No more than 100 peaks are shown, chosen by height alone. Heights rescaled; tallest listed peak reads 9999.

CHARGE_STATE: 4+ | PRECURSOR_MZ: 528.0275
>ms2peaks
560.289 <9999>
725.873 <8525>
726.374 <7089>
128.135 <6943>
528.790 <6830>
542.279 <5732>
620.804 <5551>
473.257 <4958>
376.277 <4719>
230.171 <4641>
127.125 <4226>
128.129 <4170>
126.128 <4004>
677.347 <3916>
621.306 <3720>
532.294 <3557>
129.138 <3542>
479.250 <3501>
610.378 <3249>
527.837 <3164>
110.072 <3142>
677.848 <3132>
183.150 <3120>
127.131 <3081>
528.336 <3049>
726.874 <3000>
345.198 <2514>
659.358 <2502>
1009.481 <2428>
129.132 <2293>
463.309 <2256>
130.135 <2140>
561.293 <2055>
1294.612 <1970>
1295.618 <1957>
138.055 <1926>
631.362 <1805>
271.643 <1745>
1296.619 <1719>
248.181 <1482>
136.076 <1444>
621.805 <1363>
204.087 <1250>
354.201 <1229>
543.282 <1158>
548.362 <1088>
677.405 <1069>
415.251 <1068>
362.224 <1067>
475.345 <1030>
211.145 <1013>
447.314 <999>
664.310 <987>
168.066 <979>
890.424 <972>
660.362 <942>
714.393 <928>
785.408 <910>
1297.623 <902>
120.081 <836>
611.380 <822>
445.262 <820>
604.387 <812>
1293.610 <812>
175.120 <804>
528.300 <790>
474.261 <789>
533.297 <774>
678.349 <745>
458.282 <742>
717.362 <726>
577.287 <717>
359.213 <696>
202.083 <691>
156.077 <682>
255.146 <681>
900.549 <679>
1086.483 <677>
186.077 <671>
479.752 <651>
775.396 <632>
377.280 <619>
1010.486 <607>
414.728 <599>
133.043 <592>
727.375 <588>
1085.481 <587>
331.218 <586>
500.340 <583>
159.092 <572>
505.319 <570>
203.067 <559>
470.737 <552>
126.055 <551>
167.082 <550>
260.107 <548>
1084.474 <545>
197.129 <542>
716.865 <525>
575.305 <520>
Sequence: (+229.16)-N(+0.98)QSVPLSC(+57.02)C(+57.02)RETAK(+229.16), 98%
Molecular formula: C81[13C]8H151N23[15N]2O29S2
Precursor error: +2.3 ppm
Bond coverage: 11 of 13
From protein: Tetraspanin-3 (Tspan3, Q9QY33)
Residues: 167-180
Neutral mass: 2108.081 Da
Peaks accounted for: 376.277 = y(1) | 447.314 = y(2) | 548.362 = y(3) | 677.405 = y(4) | 577.287 = y(7)++ | 620.804 = y(8)++ | 677.347 = y(9)++ | 725.873 = y(10)++ | 345.198 = b(1) | 473.257 = b(2) | 560.289 = b(3) | 659.358 = b(4) | 717.362 = y(10)-NH3++ | 542.279 = b(3)-H2O | 445.262 = a(2) | 532.294 = a(3) | 631.362 = a(4) | 183.150 = int(PL-CO) | 197.129 = int(VP) | 211.145 = int(PL) | 133.043 = immonium C(cam) | 230.171 = intact tag | 126.128 = reporter ion | 127.125 = reporter ion | 127.131 = reporter ion | 128.129 = reporter ion | 128.135 = reporter ion | 129.132 = reporter ion | 129.138 = reporter ion | 130.135 = reporter ion | 377.280 = y(1) M+1 | 474.261 = b(2) M+1 | 533.297 = a(3) M+1 | 543.282 = b(3)-H2O M+1 | 561.293 = b(3) M+1 | 621.306 = y(8)++ M+1 | 621.805 = y(8)++ M+2 | 660.362 = b(4) M+1 | 677.848 = y(9)++ M+1 | 678.349 = y(9)++ M+2 | 726.374 = y(10)++ M+1 | 726.874 = y(10)++ M+2 | 727.375 = y(10)++ M+3

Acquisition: organism=Mus musculus. Sample conditions: strain: C57BL/6J; material: pancreatic islets.